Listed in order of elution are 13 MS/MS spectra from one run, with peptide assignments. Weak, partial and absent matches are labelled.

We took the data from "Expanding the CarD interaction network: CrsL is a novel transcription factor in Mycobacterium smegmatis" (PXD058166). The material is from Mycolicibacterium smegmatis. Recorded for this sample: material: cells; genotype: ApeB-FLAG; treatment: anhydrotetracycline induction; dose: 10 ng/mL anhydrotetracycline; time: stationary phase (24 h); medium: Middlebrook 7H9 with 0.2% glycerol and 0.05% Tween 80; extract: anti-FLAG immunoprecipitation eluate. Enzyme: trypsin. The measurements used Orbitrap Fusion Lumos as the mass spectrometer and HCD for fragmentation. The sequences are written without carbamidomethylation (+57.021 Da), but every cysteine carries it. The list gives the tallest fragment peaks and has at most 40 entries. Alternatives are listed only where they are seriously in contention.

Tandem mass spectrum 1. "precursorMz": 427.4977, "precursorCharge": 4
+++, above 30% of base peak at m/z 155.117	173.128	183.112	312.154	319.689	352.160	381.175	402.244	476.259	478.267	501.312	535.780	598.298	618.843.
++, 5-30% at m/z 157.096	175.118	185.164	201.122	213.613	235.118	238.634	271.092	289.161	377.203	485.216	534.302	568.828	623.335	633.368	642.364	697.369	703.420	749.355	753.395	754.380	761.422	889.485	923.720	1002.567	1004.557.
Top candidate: VGSKVPHLADVKPFGR - good
Modifications: none
Chemical formula: C78H127N23O20
Precursor mass error: -0.6 ppm
Matched intensity: 23%
Marked peaks: 476.26: y4, 618.84: y11++, 175.12: y1, 889.49: y8, 157.10: b2, 238.63: y4++, 703.42: y6, 1002.57: y9, 1004.56: b10

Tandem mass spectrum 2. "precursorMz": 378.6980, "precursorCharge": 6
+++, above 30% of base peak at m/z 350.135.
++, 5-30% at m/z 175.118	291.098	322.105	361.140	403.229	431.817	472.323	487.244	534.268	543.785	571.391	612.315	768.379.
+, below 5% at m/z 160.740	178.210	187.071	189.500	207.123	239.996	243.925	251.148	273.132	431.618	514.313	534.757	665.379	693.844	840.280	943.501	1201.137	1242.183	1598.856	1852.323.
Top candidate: IRSERPAFELHYPHMVER - good
Modifications: none
Chemical formula: C101H155N31O27S
Precursor mass error: +0.6 ppm
Matched intensity: 15%
Marked peaks: 403.23: y3, 534.27: y4, 543.79: b9++, 768.38: y6, 175.12: y1, 534.76: y8++

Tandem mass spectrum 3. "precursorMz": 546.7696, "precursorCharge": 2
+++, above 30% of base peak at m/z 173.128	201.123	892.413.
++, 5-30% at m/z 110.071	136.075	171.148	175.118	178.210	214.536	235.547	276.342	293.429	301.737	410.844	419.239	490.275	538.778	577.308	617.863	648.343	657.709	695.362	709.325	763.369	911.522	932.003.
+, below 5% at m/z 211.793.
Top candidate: TVEDASAPFR - firm
Modifications: none
Chemical formula: C47H73N13O17
Precursor mass error: -0.1 ppm
Matched intensity: 71%
Marked peaks: 173.13: a2, 892.41: y8, 201.12: b2, 577.31: y5, 648.34: y6, 763.37: y7, 419.24: y3, 175.12: y1, 490.28: y4

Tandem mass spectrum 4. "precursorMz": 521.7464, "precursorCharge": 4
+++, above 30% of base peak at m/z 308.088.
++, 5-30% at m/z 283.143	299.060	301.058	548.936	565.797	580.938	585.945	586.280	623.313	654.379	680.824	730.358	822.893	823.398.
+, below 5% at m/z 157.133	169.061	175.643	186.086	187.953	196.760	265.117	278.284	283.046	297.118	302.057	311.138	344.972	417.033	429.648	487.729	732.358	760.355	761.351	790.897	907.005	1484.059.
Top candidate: FYEGQVDDARHTMM[Oxidation]LVR - tentative or FYEGQVDDARHTM[Oxidation]MLVR - tentative
The peaks do not settle the modification site.
Marked peaks for the first candidate: 283.14: a2, 730.36: y12++, 680.82: y11++, 565.80: y9++, 823.40: y14++ 13C, 548.94: y14+++, 623.31: y10++, 822.89: y14++, 311.14: b2, 790.90: y14-CH4SO++

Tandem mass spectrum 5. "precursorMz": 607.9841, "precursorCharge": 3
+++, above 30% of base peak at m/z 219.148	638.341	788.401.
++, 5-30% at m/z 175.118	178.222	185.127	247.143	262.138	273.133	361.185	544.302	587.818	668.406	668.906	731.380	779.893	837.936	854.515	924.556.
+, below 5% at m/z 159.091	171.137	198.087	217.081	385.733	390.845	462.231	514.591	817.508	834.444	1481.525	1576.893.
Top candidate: FVNWTSPRPFGVGTTR - firm
Modifications: none
Chemical formula: C84H124N24O22
Precursor mass error: -0.9 ppm
Matched intensity: 72%
Marked peaks: 788.40: y14++, 638.34: y12++, 219.15: a2, 731.38: y13++, 587.82: y11++, 837.94: y15++, 544.30: y10++, 779.89: y14-NH3++, 247.14: b2, 361.19: b3, 175.12: y1, 834.44: y8, 159.09: imm W

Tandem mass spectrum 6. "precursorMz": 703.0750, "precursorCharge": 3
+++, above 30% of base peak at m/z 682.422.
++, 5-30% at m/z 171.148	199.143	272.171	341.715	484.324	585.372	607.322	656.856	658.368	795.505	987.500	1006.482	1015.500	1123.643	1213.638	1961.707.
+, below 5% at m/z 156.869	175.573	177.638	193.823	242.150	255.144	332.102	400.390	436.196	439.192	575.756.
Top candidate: VVVTKETVQDNVLPTIVPR - good
Modifications: none
Chemical formula: C94H163N25O29
Precursor mass error: -0.8 ppm
Matched intensity: 76%
Marked peaks: 682.42: y6, 795.51: y7, 341.72: y6++, 199.14: b2, 171.15: a2, 656.86: b12++, 607.32: b11++, 1213.64: b11, 272.17: y2, 484.32: y4, 585.37: y5, 1123.64: y10, 255.14: y2-NH3

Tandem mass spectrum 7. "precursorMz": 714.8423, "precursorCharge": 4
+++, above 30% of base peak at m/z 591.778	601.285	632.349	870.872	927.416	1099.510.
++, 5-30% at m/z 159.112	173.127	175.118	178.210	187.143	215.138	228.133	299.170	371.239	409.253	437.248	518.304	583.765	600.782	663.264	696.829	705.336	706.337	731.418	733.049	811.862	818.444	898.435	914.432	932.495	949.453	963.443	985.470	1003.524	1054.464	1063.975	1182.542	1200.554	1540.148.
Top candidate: EDAAALHEKAHEMCFIANSVNFPVR - good
Modifications: only the fixed ones
Chemical formula: C124H190N36O38S2
Precursor mass error: -2.9 ppm
Matched intensity: 39%
Marked peaks: 632.35: y5, 870.87: b15++, 927.42: b16++, 518.30: y4, 371.24: y3, 932.50: y8, 731.42: y6, 1003.52: y9, 299.17: int IAN, 1054.46: b19-H2O++, 818.44: y7, 175.12: y1

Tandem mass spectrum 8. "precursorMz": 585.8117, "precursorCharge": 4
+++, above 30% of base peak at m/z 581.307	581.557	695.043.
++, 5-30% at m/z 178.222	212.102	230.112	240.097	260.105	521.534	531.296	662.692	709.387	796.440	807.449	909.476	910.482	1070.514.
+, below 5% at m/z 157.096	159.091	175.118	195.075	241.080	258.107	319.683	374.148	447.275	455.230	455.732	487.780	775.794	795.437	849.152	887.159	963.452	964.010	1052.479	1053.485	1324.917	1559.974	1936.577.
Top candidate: QEPSERPVGWLSGSCLLLRR - good
Modifications: only the fixed ones
Chemical formula: C101H166N32O30S
Precursor mass error: +0.4 ppm
Matched intensity: 74%
Marked peaks: 695.04: y18+++, 581.56: precursor-NH3++++, 581.31: precursor-H2O++++, 521.53: y18++++, 531.30: y9++, 662.69: y17+++, 230.11: a2, 240.10: b2-H2O, 709.39: y12++, 807.45: y14++, 258.11: b2, 241.08: b2-NH3, 487.78: y8++, 159.09: imm W, 175.12: y1, 963.45: b9-NH3, 157.10: int VG

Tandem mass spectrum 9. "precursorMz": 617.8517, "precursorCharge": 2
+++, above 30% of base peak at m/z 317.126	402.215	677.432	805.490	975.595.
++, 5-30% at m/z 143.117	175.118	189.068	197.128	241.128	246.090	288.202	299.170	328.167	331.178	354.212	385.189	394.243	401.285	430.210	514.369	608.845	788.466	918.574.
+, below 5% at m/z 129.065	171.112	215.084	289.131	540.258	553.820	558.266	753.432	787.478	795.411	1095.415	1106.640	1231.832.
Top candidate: AGMGIQYLLLR - firm
Modifications: none
Chemical formula: C56H95N15O14S
Precursor mass error: -1.2 ppm
Matched intensity: 88%
Marked peaks: 805.49: y6, 677.43: y5, 975.60: y8, 402.22: a5, 317.13: b4, 514.37: y4, 401.29: y3, 918.57: y7, 175.12: y1, 288.20: y2, 788.47: y6-NH3, 143.12: int GI-CO, 430.21: b5, 189.07: int GM, 608.85: precursor-H2O++, 299.17: int GIQ, 246.09: int GMG, 553.82: y9++, 171.11: int GI, 289.13: a4, 129.07: b2, 1106.64: y9, 558.27: b6, 540.26: b6-H2O

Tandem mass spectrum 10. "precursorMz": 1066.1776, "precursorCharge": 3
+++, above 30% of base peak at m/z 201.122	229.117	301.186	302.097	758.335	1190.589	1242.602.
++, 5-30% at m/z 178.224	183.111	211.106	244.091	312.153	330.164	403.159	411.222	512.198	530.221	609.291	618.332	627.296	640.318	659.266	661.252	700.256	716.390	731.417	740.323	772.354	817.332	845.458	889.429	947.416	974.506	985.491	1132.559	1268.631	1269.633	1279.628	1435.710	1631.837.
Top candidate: EVADDMGVGDTFVQTPVGVFFGPDGEKTPGK - good
Modifications: none
Chemical formula: C142H214N34O48S
Precursor mass error: +1.2 ppm
Matched intensity: 49%
Marked peaks: 201.12: a2, 301.19: y3, 302.10: int ADD, 1190.59: y23++, 229.12: b2, 1631.84: y16, 1279.63: y12, 716.39: y7, 985.49: y10, 700.26: b7-H2O, 1268.63: y25++, 512.20: b5-H2O, 661.25: b6, 211.11: b2-H2O, 817.33: b8, 1435.71: y14, 1132.56: y11, 640.32: y12++

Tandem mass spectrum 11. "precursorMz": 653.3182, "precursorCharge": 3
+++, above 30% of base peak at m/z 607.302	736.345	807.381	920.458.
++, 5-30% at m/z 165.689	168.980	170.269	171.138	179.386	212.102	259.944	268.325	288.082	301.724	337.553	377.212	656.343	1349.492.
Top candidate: DGDPNPLTDLIAETETTR - good
Modifications: none
Chemical formula: C81H132N22O34
Precursor mass error: +2.6 ppm
Matched intensity: 61%
Marked peaks: 807.38: y7, 607.30: y5, 736.35: y6, 920.46: y8, 377.21: y3, 212.10: int PN, 288.08: b3

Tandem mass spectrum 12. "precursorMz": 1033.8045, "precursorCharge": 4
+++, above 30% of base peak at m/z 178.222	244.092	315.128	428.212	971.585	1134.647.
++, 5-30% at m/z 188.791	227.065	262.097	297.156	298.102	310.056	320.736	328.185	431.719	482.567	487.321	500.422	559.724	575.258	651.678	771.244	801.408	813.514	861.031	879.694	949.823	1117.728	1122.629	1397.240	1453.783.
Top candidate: DQAIVTDNGVTIIGYTDLAGRLPAQSSQLYGTNLVNLLK - tentative
Marked peaks: 315.13: b3, 244.09: b2, 971.59: y9, 1134.65: y10, 428.21: b4, 487.32: y4, 298.10: b3-NH3, 813.51: y7, 227.07: b2-NH3, 297.16: int PAQ

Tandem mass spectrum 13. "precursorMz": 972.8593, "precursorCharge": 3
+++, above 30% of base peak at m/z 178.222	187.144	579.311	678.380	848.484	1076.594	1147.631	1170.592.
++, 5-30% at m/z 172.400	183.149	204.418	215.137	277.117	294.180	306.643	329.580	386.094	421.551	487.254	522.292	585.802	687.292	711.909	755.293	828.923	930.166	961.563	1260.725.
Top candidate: TIVAVNKDEEAPIFEIADLGIVGDLFK - good
Modifications: none
Chemical formula: C134H214N30O42
Precursor mass error: +1.0 ppm
Matched intensity: 70%
Marked peaks: 848.48: y8, 678.38: y6, 1076.59: y10, 579.31: y5, 1147.63: y11, 1170.59: b11, 187.14: a2, 487.25: int PIFE, 294.18: y2, 522.29: y4, 215.14: b2, 961.56: y9, 277.12: int FE, 828.92: b15++, 585.80: b11++, 1260.73: y12